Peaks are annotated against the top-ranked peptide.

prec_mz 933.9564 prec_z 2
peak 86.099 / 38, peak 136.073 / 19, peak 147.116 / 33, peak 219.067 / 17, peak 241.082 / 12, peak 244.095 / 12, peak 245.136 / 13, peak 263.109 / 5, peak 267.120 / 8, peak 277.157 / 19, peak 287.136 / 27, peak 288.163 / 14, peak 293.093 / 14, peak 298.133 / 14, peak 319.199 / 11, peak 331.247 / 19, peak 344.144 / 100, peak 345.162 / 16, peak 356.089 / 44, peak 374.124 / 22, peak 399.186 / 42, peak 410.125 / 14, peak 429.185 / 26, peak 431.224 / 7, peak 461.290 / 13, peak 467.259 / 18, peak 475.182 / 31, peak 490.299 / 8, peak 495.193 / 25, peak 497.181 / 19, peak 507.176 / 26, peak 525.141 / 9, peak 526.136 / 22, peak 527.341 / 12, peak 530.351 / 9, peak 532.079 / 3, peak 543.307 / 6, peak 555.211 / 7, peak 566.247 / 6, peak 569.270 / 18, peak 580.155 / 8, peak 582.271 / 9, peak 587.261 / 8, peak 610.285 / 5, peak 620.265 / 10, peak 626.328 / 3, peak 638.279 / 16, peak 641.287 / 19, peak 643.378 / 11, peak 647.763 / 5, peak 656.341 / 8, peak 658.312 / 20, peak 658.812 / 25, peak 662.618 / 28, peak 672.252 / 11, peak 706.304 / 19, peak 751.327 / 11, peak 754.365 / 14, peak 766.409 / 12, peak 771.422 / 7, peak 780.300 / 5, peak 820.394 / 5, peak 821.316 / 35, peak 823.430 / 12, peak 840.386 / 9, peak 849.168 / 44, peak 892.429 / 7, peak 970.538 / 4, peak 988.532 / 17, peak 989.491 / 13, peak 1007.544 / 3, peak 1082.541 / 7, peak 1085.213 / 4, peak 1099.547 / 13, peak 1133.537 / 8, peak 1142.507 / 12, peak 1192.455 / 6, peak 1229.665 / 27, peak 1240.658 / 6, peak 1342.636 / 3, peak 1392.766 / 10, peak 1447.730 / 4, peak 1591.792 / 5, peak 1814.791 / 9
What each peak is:
147.116 → y1
331.247 → y3
988.532 → y9
1229.665 → y11
1392.766 → y12
344.144 → b3
475.182 → b4
751.327 → b6
970.538 → y9-H2O
1099.547 → y10-NH3
86.099 → immonium L/I
136.073 → immonium Y
Assignment: IDDMYIQDETLAQAIK - 85%; else anything else - 15%
Elemental formula: C81H131N19O29S
Monoisotopic mass: 1865.9081 Da
Precursor mass error: -5.3 ppm
Intensity explained: 25%
Bonds covered: 7 of 15
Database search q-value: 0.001
Source protein: Uncharacterized protein LOC102655436 (LOC102655436, A0A7M7MSH4)
Measured neutral mass: 1865.898 Da
Termini: one end was not made by the enzyme

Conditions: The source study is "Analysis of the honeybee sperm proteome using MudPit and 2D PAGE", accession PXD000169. organism=Apis mellifera. Conditions of this sample: material: sperm; time: adult male, 2-3 weeks after emergence; method: MudPIT, strong cation exchange then C18, Agilent QTOF. Peptides were produced with trypsin as the protease.